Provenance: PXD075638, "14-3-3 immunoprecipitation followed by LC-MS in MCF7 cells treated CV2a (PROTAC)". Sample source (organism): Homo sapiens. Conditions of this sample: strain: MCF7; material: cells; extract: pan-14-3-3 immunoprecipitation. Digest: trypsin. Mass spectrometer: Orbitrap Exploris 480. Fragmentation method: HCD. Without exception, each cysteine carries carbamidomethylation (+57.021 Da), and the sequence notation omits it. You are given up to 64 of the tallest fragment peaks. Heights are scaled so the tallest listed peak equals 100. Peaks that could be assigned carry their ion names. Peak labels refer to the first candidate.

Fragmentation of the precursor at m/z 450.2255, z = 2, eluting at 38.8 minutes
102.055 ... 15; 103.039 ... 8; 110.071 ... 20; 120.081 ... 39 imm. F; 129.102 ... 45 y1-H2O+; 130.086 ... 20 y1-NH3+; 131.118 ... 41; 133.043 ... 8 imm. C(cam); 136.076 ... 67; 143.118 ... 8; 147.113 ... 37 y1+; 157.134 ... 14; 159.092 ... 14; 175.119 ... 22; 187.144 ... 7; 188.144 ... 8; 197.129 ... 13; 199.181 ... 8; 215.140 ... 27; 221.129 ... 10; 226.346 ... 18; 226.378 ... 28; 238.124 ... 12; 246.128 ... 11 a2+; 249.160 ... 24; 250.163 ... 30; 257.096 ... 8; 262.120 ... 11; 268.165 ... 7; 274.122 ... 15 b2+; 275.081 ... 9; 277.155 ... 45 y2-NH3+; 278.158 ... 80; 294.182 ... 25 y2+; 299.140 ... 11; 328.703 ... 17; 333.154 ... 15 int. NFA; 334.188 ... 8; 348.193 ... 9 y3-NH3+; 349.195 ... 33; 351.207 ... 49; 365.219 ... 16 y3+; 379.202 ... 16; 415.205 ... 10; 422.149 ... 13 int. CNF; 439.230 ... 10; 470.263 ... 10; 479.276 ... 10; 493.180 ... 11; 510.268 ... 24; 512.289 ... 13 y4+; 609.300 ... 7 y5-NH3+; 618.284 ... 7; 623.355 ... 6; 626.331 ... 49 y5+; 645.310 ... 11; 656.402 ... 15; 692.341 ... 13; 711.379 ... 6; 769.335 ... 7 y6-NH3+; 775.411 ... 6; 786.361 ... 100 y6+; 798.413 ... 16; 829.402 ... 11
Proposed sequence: LCNFAFK
Certainty: very strong
Mods: only the fixed ones
Molecular formula: C42H62N10O10S
Monoisotopic mass: 898.4371 Da
Precursor mass error: -0.7 ppm
Intensity explained: 37%
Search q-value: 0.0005
Protein: Transcription factor HIVEP2 (HIVEP2, P31629)
Species: Homo sapiens